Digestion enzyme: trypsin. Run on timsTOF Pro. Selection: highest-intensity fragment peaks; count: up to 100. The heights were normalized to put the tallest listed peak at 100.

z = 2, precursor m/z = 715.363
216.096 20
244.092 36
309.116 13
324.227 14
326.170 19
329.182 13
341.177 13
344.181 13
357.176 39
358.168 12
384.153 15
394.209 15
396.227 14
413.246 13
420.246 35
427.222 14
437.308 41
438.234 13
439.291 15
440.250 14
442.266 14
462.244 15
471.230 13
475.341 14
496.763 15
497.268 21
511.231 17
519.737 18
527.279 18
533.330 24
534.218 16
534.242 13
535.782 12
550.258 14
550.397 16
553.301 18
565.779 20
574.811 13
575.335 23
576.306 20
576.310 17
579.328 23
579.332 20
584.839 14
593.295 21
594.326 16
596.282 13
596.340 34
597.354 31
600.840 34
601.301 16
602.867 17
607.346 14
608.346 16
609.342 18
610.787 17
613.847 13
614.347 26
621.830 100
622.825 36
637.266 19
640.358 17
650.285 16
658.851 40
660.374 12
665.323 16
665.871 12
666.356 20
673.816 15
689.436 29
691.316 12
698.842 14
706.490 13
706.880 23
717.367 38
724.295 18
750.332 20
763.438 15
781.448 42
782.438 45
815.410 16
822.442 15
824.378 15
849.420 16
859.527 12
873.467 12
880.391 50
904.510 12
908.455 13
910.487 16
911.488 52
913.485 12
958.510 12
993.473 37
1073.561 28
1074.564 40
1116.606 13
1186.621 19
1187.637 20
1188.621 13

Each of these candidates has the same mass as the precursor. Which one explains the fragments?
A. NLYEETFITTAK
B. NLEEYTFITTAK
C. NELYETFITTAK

C, which is NELYETFITTAK.

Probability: 0.99
Interpreted peaks:
216.096 a2
244.092 b2
329.182 a3
357.176 b3
420.246 y4
533.330 y5
750.332 b6
763.438 y7-H2O
781.448 y7
910.487 y8
1073.561 y9
1186.621 y10